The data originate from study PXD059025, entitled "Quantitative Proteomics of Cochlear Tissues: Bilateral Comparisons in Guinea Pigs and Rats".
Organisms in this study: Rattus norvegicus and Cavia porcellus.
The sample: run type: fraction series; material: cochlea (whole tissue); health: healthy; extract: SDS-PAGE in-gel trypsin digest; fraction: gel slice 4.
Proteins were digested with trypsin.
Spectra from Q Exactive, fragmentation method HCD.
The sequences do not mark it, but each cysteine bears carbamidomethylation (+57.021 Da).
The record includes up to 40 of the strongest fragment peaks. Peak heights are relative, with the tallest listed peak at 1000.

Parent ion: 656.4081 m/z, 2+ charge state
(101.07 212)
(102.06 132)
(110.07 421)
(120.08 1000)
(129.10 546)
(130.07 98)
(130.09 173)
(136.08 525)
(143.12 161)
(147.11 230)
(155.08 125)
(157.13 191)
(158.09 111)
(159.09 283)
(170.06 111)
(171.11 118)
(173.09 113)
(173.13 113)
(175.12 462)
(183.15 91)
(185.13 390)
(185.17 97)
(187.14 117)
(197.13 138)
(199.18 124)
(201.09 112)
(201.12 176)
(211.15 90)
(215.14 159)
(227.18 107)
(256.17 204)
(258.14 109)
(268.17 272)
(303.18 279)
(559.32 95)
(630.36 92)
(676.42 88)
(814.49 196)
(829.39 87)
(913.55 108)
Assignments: imm. E 102.06, b2-H2O 155.08, y1-NH3 158.09, b2 173.09, y1 175.12, b3-H2O 268.17, y5 559.32, y6 630.36, y8 814.49, y9 913.55
Sequences that fit:
* ATLLVALAAALER	0.99
Modified residues: none; Molecular formula: C59H106N16O17; Backbone bonds with an ion: 6 of 12; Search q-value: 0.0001; Species: Cavia porcellus; Stretches of unproven order: A1-T2, A6-L7, A9-E12